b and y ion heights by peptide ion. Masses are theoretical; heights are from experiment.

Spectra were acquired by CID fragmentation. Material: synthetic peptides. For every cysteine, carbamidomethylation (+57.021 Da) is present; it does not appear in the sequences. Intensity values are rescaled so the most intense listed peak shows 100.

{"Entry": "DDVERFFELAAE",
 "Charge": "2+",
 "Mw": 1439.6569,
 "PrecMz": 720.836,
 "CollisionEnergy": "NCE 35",
 "masses": [219.0975, 290.1347, 403.2187, 459.1722, 532.2613, 556.2745, 576.2720, 605.8088, 611.7906, 615.2733, 647.3091, 663.3223, 679.3297, 762.3417, 826.3981, 909.4101, 982.4993, 1038.4528, 1111.5419, 1151.5367, 1210.6102, 1222.5739, 1293.6110],
 "heights": [5, 5, 6, 1, 5, 2, 9, 15, 23, 5, 100, 3, 3, 3, 1, 8, 1, 9, 2, 17, 4, 23, 3],
 "ion": ["y2+", "y3+", "y4+", "b4+", "y5+", "y9++", "b9++", "y10++", "b10++", "b5+", "b11++", "y11++", "y6+", "b6+", "y7+", "b7+", "y8+", "b8+", "y9+", "b9+", "y10+", "b10+", "b11+"]}

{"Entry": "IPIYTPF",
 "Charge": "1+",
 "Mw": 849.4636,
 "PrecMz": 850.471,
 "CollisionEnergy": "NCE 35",
 "masses": [263.1390, 324.2282, 364.1867, 487.2915, 527.2500, 588.3392, 685.3920, 737.3868],
 "heights": [13, 3, 7, 13, 4, 100, 11, 6],
 "ion": ["y2+", "b3+", "y3+", "b4+", "y4+", "b5+", "b6+", "y6+"]}

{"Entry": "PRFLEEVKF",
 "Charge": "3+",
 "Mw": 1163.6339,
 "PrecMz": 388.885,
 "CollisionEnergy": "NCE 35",
 "masses": [147.5943, 166.0863, 197.1284, 201.1184, 254.1611, 257.6605, 261.6497, 294.1812, 322.1818, 382.7131, 393.2496, 401.2296, 436.2372, 456.2473, 500.2847, 514.3137, 522.2922, 534.2979, 643.3562, 651.3348, 772.3988, 871.4672],
 "heights": [1, 18, 3, 4, 12, 20, 1, 16, 100, 76, 5, 14, 7, 3, 19, 31, 47, 31, 11, 22, 7, 16],
 "ion": ["y2++", "y1+", "y3++", "b3++", "b2+", "b4++", "y4++", "y2+", "b5++", "y6++", "y3+", "b3+", "b7++", "y7++", "b8++", "b4+", "y4+", "y8++", "b5+", "y5+", "b6+", "b7+"]}

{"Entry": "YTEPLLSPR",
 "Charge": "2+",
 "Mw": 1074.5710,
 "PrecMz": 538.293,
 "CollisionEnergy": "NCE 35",
 "masses": [236.6475, 265.1183, 272.1717, 293.1896, 341.7159, 359.2037, 394.1609, 406.2372, 456.7611, 472.2878, 585.3719, 604.2977, 682.4246, 717.3818, 804.4138, 811.4672, 912.5149],
 "heights": [11, 14, 8, 2, 6, 40, 16, 12, 2, 7, 2, 3, 100, 20, 5, 40, 3],
 "ion": ["y4++", "b2+", "y2+", "y5++", "y6++", "y3+", "b3+", "y7++", "y8++", "y4+", "y5+", "b5+", "y6+", "b6+", "b7+", "y7+", "y8+"]}

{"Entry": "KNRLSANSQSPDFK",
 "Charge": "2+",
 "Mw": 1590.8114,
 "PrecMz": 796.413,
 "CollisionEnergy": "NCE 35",
 "masses": [294.1812, 399.2463, 409.2082, 500.2701, 506.2609, 512.3303, 543.7861, 593.2930, 597.2935, 599.3624, 649.8260, 670.3995, 675.3441, 721.3515, 723.3602, 732.3655, 784.4424, 808.3835, 871.4744, 922.4265, 993.4636, 999.5330, 1080.4956, 1086.5651, 1193.5797, 1298.6448, 1445.7131, 1463.7238],
 "heights": [47, 3, 3, 2, 27, 3, 3, 16, 2, 5, 74, 8, 6, 5, 35, 73, 15, 5, 5, 6, 6, 27, 6, 35, 8, 100, 5, 3],
 "ion": ["y2+", "b3+", "y3+", "b9++", "y4+", "b4+", "b10++", "y5+", "y11++", "b5+", "b12++", "b6+", "y12++", "y6+", "b13++", "y13++", "b7+", "y7+", "b8+", "y8+", "y9+", "b9+", "y10+", "b10+", "y11+", "b12+", "b13+", "y13+"]}

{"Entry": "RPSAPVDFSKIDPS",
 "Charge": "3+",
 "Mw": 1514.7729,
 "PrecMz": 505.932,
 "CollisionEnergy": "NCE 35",
 "masses": [203.1026, 255.1452, 304.6794, 318.1296, 362.1928, 397.2082, 412.2303, 431.2137, 435.7271, 454.7216, 479.2431, 543.2905, 559.3086, 599.8326, 608.3515, 631.8168, 646.3406, 657.3461, 705.8724, 723.3784, 793.4091, 908.4360],
 "heights": [13, 19, 6, 6, 23, 23, 19, 3, 42, 13, 16, 10, 13, 10, 23, 6, 26, 100, 13, 29, 10, 10],
 "ion": ["y2+", "b5++", "b6++", "y3+", "b7++", "y7++", "b4+", "y4+", "b8++", "y8++", "b9++", "b10++", "y5+", "b11++", "b6+", "y12++", "y6+", "b12++", "b13++", "b7+", "y7+", "y8+"]}